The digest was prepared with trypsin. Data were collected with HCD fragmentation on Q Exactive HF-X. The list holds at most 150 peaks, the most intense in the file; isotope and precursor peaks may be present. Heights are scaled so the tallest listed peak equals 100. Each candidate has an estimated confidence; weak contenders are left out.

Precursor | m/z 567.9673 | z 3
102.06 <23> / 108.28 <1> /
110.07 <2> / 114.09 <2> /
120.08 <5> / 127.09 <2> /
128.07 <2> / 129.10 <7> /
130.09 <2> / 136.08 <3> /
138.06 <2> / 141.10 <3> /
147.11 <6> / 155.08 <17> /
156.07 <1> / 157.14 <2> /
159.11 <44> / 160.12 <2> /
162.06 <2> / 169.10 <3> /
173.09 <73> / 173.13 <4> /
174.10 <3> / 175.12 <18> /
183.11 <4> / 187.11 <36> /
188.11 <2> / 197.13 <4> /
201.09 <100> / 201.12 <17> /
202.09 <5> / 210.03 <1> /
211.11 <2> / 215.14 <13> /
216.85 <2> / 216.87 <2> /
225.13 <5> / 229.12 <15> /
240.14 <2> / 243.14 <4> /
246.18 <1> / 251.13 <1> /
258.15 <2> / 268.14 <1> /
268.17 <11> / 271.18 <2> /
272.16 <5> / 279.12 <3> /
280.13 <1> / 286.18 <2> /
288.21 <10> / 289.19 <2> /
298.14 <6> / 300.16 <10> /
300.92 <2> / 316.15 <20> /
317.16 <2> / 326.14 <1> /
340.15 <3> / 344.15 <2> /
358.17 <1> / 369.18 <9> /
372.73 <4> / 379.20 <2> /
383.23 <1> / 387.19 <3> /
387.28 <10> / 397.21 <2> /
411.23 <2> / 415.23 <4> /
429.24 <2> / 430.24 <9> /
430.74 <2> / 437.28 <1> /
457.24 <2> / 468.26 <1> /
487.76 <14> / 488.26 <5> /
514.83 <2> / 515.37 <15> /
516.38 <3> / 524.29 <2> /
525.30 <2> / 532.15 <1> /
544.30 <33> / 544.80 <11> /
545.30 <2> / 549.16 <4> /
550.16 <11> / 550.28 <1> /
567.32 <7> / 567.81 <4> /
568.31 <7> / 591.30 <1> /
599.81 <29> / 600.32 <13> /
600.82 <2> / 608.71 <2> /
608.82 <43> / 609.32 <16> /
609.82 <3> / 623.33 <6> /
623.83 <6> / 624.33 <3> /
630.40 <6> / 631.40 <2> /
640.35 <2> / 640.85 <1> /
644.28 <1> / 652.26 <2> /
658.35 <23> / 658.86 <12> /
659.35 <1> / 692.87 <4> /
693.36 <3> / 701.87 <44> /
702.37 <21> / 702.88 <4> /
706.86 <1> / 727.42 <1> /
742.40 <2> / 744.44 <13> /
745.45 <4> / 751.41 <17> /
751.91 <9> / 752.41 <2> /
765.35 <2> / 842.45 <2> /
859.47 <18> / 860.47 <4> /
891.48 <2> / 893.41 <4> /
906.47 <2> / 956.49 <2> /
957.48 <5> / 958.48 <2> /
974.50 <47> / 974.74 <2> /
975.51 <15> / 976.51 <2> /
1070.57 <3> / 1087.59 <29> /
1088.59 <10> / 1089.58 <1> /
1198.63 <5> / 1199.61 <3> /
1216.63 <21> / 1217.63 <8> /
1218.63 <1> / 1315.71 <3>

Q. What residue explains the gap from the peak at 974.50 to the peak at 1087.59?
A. The gap comes to 113.09. The residue that fits is leucine or isoleucine (L/I), residue mass 113.08.

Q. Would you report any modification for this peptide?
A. No.

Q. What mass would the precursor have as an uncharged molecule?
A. In daltons, 1700.880, from (m/z − 1.00728) × 3.

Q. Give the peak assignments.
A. 175.12 is y(1) | 288.21 is y(2) | 387.28 is y(3) | 515.37 is y(4) | 630.40 is y(5) | 744.44 is y(6) | 372.73 is y(6) 2+ | 859.47 is y(7) | 430.24 is y(7) 2+ | 974.50 is y(8) | 487.76 is y(8) 2+ | 1087.59 is y(9) | 544.30 is y(9) 2+ | 1216.63 is y(10) | 608.82 is y(10) 2+ | 1315.71 is y(11) | 658.35 is y(11) 2+ | 701.87 is y(12) 2+ | 751.41 is y(13) 2+ | 201.09 is b(2) | 300.16 is b(3) | 387.19 is b(4) | 271.18 is y(2)-NH3 | 727.42 is y(6)-NH3 | 842.45 is y(7)-NH3 | 956.49 is y(8)-H2O | 957.48 is y(8)-NH3 | 1070.57 is y(9)-NH3 | 1198.63 is y(10)-H2O | 1199.61 is y(10)-NH3 | 599.81 is y(10)-H2O 2+ | 692.87 is y(12)-H2O 2+ | 742.40 is y(13)-H2O 2+ | 369.18 is b(4)-H2O | 173.09 is a(2) | 272.16 is a(3) | 159.11 is internal-VS-CO | 169.10 is internal-VS-H2O | 187.11 is internal-VS | 211.11 is internal-EV-H2O | 215.14 is internal-EL-CO | 225.13 is internal-EL-H2O | 229.12 is internal-EV | 243.14 is internal-EL | 268.17 is internal-VSV-H2O | 286.18 is internal-VSV | 298.14 is internal-EVS-H2O | 316.15 is internal-EVS | 340.15 is internal-ELD-H2O | 344.15 is internal-LDD | 358.17 is internal-ELD | 415.23 is internal-EVSV | 429.24 is internal-SVEL | 457.24 is internal-VELD | 102.06 is immonium E | 160.12 is internal-VS-CO isotope | 174.10 is a(2) isotope | 188.11 is internal-VS isotope | 202.09 is b(2) isotope | 317.16 is internal-EVS isotope | 430.74 is y(7) 2+ isotope | 488.26 is y(8) 2+ isotope | 516.38 is y(4) isotope | 544.80 is y(9) 2+ isotope | 545.30 is y(9) 2+ 2nd isotope | 600.32 is y(10)-H2O 2+ isotope | 600.82 is y(10)-H2O 2+ 2nd isotope | 609.32 is y(10) 2+ isotope | 609.82 is y(10) 2+ 2nd isotope | 631.40 is y(5) isotope | 658.86 is y(11) 2+ isotope | 693.36 is y(12)-H2O 2+ isotope | 702.37 is y(12) 2+ isotope | 702.88 is y(12) 2+ 2nd isotope | 745.45 is y(6) isotope | 751.91 is y(13) 2+ isotope | 752.41 is y(13) 2+ 2nd isotope | 958.48 is y(8)-NH3 isotope | 975.51 is y(8) isotope | 976.51 is y(8) 2nd isotope | 1088.59 is y(9) isotope | 1217.63 is y(10) isotope | 1218.63 is y(10) 2nd isotope

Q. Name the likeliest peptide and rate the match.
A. AEVSVELDDNDKVIR (confident, 99%)

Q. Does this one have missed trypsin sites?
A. The sequence shows 1: after K12.

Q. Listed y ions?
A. y1, y2, y3, y4, y5, y6, y7, y8, y9, y10, y11, y12 and y13.

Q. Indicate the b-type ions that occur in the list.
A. b2, b3 and b4.